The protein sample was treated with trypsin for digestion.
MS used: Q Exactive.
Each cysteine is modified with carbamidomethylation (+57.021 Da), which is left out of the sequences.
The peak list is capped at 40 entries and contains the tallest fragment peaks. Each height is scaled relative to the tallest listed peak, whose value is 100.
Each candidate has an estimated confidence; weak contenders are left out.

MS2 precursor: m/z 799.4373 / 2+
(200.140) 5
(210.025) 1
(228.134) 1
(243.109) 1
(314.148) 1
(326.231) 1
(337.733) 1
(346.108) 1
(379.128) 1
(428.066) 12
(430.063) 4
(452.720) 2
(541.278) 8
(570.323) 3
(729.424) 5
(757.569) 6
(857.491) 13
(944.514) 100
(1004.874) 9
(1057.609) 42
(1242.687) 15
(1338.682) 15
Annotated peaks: 200.140 = a2; 228.134 = b2; 243.109 = int. QN; 314.148 = int. QNA; 541.278 = b5; 729.424 = y7; 857.491 = y9; 944.514 = y10; 1057.609 = y11; 1242.687 = y13; 1338.682 = b14
Sequence: NIQNAISGAGLGNQIK, probability 0.90
Modified residues: none | Molecular formula: C67H116N22O23 | Monoisotopic mass: 1596.8584 Da | Mass error: +1.1 ppm | Backbone bonds with an ion: 7 of 15 | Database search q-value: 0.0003 | Measured neutral mass: 1596.860 Da | Residues the ladder does not order: N1-I2, N4-A5, G8-A9, G10-Q14, I15-K16